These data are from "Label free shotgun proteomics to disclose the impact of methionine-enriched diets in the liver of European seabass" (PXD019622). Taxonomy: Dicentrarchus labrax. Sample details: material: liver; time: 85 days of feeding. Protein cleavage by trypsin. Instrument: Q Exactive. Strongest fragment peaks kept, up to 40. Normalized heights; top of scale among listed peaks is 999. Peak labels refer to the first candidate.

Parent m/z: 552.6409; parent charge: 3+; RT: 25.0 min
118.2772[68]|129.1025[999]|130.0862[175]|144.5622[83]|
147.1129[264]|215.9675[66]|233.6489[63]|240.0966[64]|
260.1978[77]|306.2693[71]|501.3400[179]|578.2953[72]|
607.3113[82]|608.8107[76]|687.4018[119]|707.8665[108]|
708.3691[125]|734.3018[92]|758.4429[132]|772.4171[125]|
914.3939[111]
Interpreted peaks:
mz,ion
147.1129,y1
260.1978,y2
501.3400,y4
687.4018,y6
758.4429,y7
707.8665,y12^2
578.2953,b10^2
129.1025,y1-H2O
130.0862,y1-NH3
708.3691,y12^2 M+1
Candidate peptides:
* LKDREQQAADLQLK: 0.90
Mods: none
Calculated monoisotopic mass: 1654.9002 Da
Mass error: +0.4 ppm
Backbone bonds with an ion: 6 of 13
Measured neutral mass: 1654.901 Da